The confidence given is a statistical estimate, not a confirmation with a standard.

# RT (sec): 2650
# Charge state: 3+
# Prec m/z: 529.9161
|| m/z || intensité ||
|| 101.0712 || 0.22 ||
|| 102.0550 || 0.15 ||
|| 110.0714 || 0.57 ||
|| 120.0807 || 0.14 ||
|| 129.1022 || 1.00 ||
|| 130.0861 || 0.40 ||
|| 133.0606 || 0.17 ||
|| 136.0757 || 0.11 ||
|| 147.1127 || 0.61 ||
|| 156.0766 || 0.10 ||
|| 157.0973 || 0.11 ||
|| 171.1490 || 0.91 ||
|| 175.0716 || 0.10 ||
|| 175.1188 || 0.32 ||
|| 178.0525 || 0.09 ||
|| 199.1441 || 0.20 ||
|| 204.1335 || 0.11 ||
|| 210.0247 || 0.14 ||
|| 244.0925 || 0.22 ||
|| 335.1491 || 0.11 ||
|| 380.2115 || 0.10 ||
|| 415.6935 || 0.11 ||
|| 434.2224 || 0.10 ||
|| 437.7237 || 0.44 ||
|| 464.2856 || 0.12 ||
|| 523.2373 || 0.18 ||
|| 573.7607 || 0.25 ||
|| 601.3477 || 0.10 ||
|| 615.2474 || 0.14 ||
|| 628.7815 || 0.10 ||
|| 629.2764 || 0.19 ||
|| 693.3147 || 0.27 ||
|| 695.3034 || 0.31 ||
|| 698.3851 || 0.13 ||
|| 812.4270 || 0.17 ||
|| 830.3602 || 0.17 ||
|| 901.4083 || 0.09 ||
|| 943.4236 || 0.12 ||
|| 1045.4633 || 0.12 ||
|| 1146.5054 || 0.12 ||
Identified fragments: 175.12 (y1) | 335.15 (y2) | 434.22 (y3) | 693.31 (y5) | 415.69 (y6++) | 901.41 (y7) | 1045.46 (y9) | 523.24 (y9++) | 1146.51 (y10) | 573.76 (y10++) | 695.30 (y12++) | 199.14 (b2) | 628.78 (y11-H2O++) | 629.28 (y11-NH3++) | 171.15 (a2) | 244.09 (int. DQ) | 101.07 (Imm-Q) | 110.07 (Imm-H)
Call: VVDQTGSAHC[+57.0215]VVC[+57.0215]R, 0.99
Mods: carbamidomethylation on C10 and carbamidomethylation on C13 | Theoretical neutral mass: 1586.7293 Da | Precursor mass error: -1.8 ppm | Matched intensity: 48% | Protein match: Follistatin-related protein 3 (FSTL3, O95633) | Protein positions: 183-196 | Protein's organism: Homo sapiens | Residues the ladder does not order: D3-Q4, G6-S7, C10-V11

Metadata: Sample: Homo sapiens. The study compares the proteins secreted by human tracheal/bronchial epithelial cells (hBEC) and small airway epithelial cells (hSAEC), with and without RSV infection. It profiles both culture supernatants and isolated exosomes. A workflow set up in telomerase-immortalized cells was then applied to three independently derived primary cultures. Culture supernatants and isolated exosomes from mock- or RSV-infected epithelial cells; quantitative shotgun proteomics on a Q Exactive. The data were collected using HCD fragmentation.